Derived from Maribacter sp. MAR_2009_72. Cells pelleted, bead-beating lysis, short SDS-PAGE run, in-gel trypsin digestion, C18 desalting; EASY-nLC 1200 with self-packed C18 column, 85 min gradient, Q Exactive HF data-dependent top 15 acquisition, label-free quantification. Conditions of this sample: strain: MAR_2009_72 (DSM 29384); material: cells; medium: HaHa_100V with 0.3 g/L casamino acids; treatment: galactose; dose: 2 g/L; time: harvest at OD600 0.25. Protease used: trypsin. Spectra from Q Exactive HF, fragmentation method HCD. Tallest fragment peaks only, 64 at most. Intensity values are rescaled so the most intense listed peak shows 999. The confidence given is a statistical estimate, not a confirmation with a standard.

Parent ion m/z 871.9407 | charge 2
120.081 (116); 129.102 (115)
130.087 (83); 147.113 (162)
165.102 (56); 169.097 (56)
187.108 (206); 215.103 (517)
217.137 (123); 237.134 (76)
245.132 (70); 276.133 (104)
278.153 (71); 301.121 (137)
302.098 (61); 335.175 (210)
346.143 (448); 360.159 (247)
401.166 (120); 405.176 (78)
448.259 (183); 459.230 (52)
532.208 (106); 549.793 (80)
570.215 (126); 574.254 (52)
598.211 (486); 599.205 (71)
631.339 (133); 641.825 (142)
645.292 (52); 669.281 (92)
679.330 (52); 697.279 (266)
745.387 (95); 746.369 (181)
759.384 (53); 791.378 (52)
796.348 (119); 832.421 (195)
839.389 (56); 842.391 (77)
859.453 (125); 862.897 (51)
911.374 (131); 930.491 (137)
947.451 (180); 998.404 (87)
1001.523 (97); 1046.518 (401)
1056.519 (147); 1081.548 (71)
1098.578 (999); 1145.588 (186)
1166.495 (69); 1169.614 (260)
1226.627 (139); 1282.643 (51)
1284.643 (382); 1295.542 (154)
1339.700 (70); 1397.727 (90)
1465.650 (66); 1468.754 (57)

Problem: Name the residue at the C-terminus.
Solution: K, lysine.

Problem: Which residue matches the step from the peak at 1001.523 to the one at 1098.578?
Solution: Spacing 97.055 -> proline (P), residue mass 97.053.

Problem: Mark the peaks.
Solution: y10 1098.578, b2 215.103, b3 346.143, y12 1284.643, y11 1169.614, int(MID) 360.159, a2 187.108, y6 746.369, y1 147.113, y8 930.491, y5 631.339, y7 859.453, int(MI-CO) 217.137, y1-H2O 129.102, y9 1001.523, y13 1397.727, y1-NH3 130.087, y10(2+) 549.793, y10-NH3 1081.548, int(MI) 245.132, int(AP) 169.097, b5 574.254, b6 645.292, b4 459.230

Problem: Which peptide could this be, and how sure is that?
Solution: DVMIDAPAAIDNEQLK (fairly high, 90%)